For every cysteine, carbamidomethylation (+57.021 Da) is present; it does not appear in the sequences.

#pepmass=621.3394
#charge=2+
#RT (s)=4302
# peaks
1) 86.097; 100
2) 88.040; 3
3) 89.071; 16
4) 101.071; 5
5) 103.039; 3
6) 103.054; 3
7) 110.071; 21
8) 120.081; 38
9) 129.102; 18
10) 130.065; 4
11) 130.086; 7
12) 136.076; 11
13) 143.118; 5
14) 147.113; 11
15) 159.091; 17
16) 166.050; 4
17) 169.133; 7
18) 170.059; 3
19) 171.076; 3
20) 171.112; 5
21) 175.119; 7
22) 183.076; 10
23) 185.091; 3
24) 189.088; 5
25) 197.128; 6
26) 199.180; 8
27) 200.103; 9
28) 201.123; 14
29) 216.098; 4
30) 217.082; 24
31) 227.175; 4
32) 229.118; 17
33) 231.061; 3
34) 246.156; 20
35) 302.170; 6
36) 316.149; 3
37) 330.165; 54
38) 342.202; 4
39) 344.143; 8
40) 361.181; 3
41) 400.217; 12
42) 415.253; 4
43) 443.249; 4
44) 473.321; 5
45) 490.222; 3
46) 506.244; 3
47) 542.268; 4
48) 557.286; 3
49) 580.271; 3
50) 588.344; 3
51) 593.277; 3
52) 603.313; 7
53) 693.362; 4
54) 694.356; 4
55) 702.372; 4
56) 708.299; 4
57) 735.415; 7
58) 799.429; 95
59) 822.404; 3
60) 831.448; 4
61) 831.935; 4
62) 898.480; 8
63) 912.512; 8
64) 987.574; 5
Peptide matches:
1. TN[Deamidated]IIPVIEDAR: 0.70
2. TN[Deamidated]IIPVLEDAR: 0.30
Fragment assignments (top candidate): imm. L/I 86.097; imm. D 88.040; int(PV-CO) 169.133; y(1) 175.119; a(2) 189.088; int(PV) 197.128; int(II-CO) 199.180; int(N[Deamidated]I-CO) 201.123; b(2) 217.082; int(II) 227.175; int(N[Deamidated]I) 229.118; y(2) 246.156; a(3) 302.170; b(3) 330.165; int(N[Deamidated]II) 342.202; y(3) 361.181; y(7) 2+ 400.217; a(4) 415.253; b(4) 443.249; y(4) 490.222; y(5) 603.313; y(6) 702.372; y(7) 799.429; y(8) 912.512

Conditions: The origin of the sample is Homo sapiens. The sample: method: label-free. The proteins underwent trypsin digestion. Peptide fragmentation: HCD.